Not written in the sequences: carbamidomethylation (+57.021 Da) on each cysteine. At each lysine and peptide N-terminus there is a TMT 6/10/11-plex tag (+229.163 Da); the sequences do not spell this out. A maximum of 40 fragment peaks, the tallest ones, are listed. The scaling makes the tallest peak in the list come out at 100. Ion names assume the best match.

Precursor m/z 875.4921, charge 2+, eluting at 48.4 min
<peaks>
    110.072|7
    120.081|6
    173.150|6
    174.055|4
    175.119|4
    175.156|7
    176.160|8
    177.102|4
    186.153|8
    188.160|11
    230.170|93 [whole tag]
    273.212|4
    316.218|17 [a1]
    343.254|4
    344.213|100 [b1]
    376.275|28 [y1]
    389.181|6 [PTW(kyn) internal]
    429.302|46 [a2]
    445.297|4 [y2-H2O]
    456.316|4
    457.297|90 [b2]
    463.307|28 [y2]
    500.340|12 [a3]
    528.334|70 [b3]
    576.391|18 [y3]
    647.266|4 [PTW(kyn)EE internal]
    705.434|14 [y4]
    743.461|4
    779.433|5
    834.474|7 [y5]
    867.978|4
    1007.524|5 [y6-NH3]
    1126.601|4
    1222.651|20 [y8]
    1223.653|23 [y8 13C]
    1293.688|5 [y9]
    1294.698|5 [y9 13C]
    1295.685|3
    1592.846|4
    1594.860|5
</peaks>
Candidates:
  NLAPTW(kyn)EELSK - 90%
Precursor mass error: -1.0 ppm
Matched intensity: 85%
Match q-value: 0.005
Protein match: Thioredoxin domain-containing protein 5 (Txndc5, Q91W90)
Residues: 340-350
Organism: Mus musculus
Precursor neutral mass: 1748.970 Da

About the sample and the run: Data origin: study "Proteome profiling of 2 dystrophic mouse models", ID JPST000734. This one is from Mus musculus. The sample: strain: C57BL/6 background; material: tibialis anterior muscle; health: mixed: healthy and Duchenne muscular dystrophy models; multiplexed genotypes: wild type, mdx, mdx52 (3 mice each); fraction: IEF fraction 56. The protease used was trypsin. Instrument = Q Exactive; fragmentation = HCD.